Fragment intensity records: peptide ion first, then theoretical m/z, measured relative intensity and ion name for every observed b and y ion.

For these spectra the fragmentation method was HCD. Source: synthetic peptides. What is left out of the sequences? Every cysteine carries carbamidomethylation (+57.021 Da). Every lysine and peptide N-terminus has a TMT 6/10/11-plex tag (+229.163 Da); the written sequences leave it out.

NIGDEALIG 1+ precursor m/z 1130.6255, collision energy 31
> 344.213, 42 "b1"
> 457.297, 30 "b2"
> 514.319, 12 "b3"
> 629.346, 85 "b4"
> 758.388, 65 "b5"
> 829.425, 100 "b6"
> 942.509, 97 "b7"
> 1055.593, 38 "b8"

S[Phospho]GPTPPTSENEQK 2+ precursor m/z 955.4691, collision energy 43
> 376.276, 100 "y1"
> 397.169, 49 "b1"
> 454.190, 8 "b2"
> 504.334, 67 "y2"
> 629.827, 17 "y9++"
> 633.377, 25 "y3"
> 652.290, 3 "b4"
> 747.420, 35 "y4"
> 876.462, 12 "y5"
> 963.494, 18 "y6"
> 1064.542, 10 "y7"
> 1161.595, 26 "y8"
> 1258.648, 36 "y9"

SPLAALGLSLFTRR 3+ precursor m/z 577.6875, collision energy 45
> 175.119, 54 "y1"
> 290.172, 3 "y4++"
> 317.202, 52 "b1"
> 331.220, 2 "y2"
> 346.714, 2 "y5++"
> 390.230, 4 "y6++"
> 414.255, 5 "b2"
> 432.268, 3 "y3"
> 446.772, 2 "y7++"
> 475.283, 4 "y8++"
> 527.339, 58 "b3"
> 531.825, 3 "y9++"
> 567.343, 2 "y10++"
> 579.336, 6 "y4"
> 598.376, 100 "b4"
> 602.862, 3 "y11++"
> 659.404, 2 "y12++"
> 669.413, 73 "b5"
> 692.420, 3 "y5"
> 707.930, 6 "y13++"
> 779.452, 6 "y6"
> 782.497, 9 "b6"
> 839.519, 21 "b7"
> 892.536, 2 "y7"
> 949.558, 6 "y8"
> 952.603, 1 "b8"
> 1039.635, 1 "b9"
> 1062.642, 2 "y9"
> 1133.679, 2 "y10"
> 1204.716, 2 "y11"

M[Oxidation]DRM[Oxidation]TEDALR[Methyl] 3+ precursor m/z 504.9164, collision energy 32
> 189.135, 80 "y1"
> 302.219, 7 "y2"
> 324.670, 22 "b3++"
> 373.256, 100 "y3"
> 398.188, 6 "b4++"
> 488.283, 50 "y4"
> 492.233, 24 "b2"
> 511.258, 40 "y8++"
> 568.772, 22 "y9++"
> 570.747, 41 "b7++"
> 606.265, 22 "b8++"
> 617.325, 74 "y5"
> 662.807, 20 "b9++"
> 718.373, 35 "y6"

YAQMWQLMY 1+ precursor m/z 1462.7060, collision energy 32
> 393.234, 23 "b1"
> 464.271, 29 "b2"
> 592.329, 90 "b3"
> 723.370, 90 "b4"
> 909.449, 57 "b5"
> 1037.508, 100 "b6"
> 1150.592, 43 "b7"
> 1281.632, 13 "b8"

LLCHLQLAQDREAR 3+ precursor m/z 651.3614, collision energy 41
> 175.119, 70 "y1"
> 246.156, 54 "y2"
> 266.154, 32 "y4++"
> 343.254, 43 "b1"
> 375.199, 22 "y3"
> 377.218, 52 "b4++"
> 433.760, 12 "b5++"
> 456.338, 41 "b2"
> 497.789, 25 "b6++"
> 531.300, 14 "y4"
> 554.331, 4 "b7++"
> 600.328, 5 "y10++"
> 616.369, 100 "b3"
> 668.858, 6 "y11++"
> 748.873, 6 "y12++"
> 753.428, 40 "b4"
> 805.415, 11 "y13++"
> 853.964, 8 "b12++"
> 866.512, 13 "b5"
> 889.483, 10 "b13++"
> 994.571, 6 "b6"
> 1086.565, 6 "y9"

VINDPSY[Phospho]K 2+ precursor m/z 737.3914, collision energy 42
> 329.239, 100 "b1"
> 376.276, 39 "y1"
> 402.199, 5 "y4++"
> 442.323, 32 "b2"
> 556.366, 18 "b3"
> 619.305, 11 "y2"
> 671.393, 86 "b4"
> 706.337, 9 "y3"
> 803.390, 85 "y4"
> 855.477, 2 "b6"
> 918.417, 5 "y5"
> 1032.460, 4 "y6"
> 1145.544, 4 "y7"

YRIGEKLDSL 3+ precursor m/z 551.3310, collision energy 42
> 132.102, 92 "y1"
> 219.134, 67 "y2"
> 275.171, 100 "b2++"
> 424.745, 50 "b5++"
> 549.335, 17 "b2"
> 603.374, 75 "b6++"
> 717.429, 33 "b8++"
> 804.503, 25 "y5"
> 848.483, 92 "b5"
> 990.567, 33 "y7"
> 1103.651, 17 "y8"

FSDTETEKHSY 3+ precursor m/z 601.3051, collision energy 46
> 182.081, 12 "y1"
> 269.113, 3 "y2"
> 377.239, 18 "b1"
> 406.172, 5 "y3"
> 464.271, 19 "b2"
> 579.298, 100 "b3"
> 680.345, 28 "b4"
> 698.872, 4 "b8++"
> 763.430, 4 "y4"
> 809.388, 24 "b5"
> 910.436, 9 "b6"
> 1039.478, 9 "b7"

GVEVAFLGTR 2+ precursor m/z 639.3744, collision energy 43
> 175.119, 49 "y1"
> 276.167, 4 "y2"
> 287.192, 26 "b1"
> 333.188, 13 "y3"
> 386.260, 19 "b2"
> 446.272, 8 "y4"
> 515.303, 60 "b3"
> 593.341, 8 "y5"
> 614.371, 59 "b4"
> 664.378, 12 "y6"
> 685.408, 100 "b5"
> 763.446, 21 "y7"
> 832.477, 38 "b6"
> 892.489, 11 "y8"
> 945.561, 6 "b7"
> 991.557, 4 "y9"
> 1002.582, 5 "b8"

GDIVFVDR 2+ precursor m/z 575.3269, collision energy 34
> 175.119, 100 "y1"
> 287.192, 4 "b1"
> 290.146, 4 "y2"
> 389.214, 3 "y3"
> 402.219, 49 "b2"
> 515.303, 37 "b3"
> 536.283, 6 "y4"
> 614.371, 53 "b4"
> 635.351, 5 "y5"
> 748.435, 26 "y6"
> 761.440, 34 "b5"
> 860.508, 8 "b6"
> 863.462, 3 "y7"
> 975.535, 22 "b7"

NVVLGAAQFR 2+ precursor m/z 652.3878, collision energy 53
> 175.119, 37 "y1"
> 322.187, 7 "y2"
> 344.213, 100 "b1"
> 443.282, 64 "b2"
> 450.246, 3 "y3"
> 521.283, 2 "y4"
> 542.350, 40 "b3"
> 592.320, 1 "y5"
> 649.342, 3 "y6"
> 655.434, 9 "b4"
> 712.456, 19 "b5"
> 762.426, 2 "y7"
> 783.493, 4 "b6"
> 861.494, 1 "y8"

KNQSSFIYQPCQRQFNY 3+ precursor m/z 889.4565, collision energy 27
> 182.081, 2 "y1"
> 294.218, 3 "b1++"
> 296.124, 4 "y2"
> 415.268, 5 "b3++"
> 458.784, 8 "b4++"
> 502.300, 12 "b5++"
> 556.751, 20 "y8++"
> 575.835, 53 "b6++"
> 587.428, 2 "b1"
> 620.780, 2 "y9++"
> 632.377, 77 "b7++"
> 713.908, 52 "b8++"
> 727.352, 5 "y5"
> 777.938, 100 "b9++"
> 855.411, 2 "y6"
> 1003.594, 2 "b5"
> 1015.441, 2 "y7"
> 1048.559, 4 "b13++"
> 1112.494, 63 "y8"
> 1150.662, 6 "b6"
> 1186.123, 3 "b15++"
> 1240.553, 14 "y9"
> 1263.746, 7 "b7"
> 1403.616, 16 "y10"
> 1426.809, 4 "b8"
> 1516.700, 3 "y11"
> 1554.868, 3 "b9"